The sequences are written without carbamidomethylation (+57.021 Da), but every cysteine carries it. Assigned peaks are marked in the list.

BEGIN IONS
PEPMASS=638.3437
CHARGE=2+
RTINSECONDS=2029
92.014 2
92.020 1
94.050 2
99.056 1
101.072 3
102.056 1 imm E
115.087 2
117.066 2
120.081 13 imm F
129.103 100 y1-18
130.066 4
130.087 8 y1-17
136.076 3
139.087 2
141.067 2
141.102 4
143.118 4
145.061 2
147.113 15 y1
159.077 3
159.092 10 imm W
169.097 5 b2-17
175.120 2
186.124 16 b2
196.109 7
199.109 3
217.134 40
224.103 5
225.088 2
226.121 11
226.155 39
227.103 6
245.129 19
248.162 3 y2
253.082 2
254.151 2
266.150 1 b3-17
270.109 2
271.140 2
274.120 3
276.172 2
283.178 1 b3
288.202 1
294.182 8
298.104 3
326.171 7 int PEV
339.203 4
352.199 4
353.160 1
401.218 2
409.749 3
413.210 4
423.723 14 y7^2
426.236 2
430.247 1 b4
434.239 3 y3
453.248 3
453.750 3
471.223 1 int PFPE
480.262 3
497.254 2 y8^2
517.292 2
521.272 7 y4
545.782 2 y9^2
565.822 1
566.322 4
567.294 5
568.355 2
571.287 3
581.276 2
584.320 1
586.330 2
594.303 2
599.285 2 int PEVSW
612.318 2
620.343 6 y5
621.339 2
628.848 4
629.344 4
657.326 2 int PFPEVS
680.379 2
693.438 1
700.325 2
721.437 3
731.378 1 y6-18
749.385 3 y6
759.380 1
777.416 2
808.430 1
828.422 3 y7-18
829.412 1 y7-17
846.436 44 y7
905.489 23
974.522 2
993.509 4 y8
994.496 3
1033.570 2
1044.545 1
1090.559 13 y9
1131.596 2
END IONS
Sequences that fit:
  GKPFPEVSWTK (99%)
Elemental formula: C61H90N14O16; Bonds covered: 9 of 10; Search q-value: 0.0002; Measured neutral mass: 1274.673 Da; Stretches of unproven order: G1-K2

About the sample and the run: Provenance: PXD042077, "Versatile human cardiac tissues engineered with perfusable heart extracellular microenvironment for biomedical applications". The biological source of the sample is Sus scrofa domesticus. Sample details: material: decellularized heart extracellular matrix hydrogel. Protease used: trypsin. Instrument = Q Exactive HF; fragmentation = HCD.